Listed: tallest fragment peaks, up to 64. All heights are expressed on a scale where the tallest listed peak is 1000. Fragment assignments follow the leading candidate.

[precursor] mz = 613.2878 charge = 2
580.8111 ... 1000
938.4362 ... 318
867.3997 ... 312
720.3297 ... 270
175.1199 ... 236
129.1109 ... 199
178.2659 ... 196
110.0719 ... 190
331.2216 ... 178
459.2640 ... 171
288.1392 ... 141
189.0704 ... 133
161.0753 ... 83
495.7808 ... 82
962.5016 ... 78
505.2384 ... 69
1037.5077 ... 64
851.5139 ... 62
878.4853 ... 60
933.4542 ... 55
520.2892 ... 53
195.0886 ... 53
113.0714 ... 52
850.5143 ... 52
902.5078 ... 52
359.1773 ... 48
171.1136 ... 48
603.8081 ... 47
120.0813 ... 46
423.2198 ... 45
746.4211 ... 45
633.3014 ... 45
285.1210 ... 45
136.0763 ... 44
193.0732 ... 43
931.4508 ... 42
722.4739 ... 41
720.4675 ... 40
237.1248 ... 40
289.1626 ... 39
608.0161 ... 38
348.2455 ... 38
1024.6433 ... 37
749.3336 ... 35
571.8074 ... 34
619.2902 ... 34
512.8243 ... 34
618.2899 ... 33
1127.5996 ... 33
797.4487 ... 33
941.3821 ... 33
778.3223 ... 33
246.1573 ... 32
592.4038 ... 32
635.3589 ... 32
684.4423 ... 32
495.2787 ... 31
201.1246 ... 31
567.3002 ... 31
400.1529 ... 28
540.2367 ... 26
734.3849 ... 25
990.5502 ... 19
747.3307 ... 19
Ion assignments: 120.0813 imm. F | 161.0753 a2 | 175.1199 y1 | 189.0704 b2 | 288.1392 b3 | 289.1626 y2 | 359.1773 b4 | 505.2384 y4 | 633.3014 y5 | 720.3297 y6 | 867.3997 y7 | 938.4362 y8 | 1037.5077 y9
Assignment: GMVAFSQSENR
Confidence: 99%
Mods: none
Mass error: +4.3 ppm
Backbone bonds with an ion: 8 of 10
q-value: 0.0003
Organism: Rhizobium etli
Neutral mass: 1224.561 Da
Residues the ladder does not order: G1-M2, S8-E9

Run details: The biological material was derived from Rhizobium etli CFN 42. Protease used: trypsin. Recorded with HCD fragmentation (instrument: LTQ).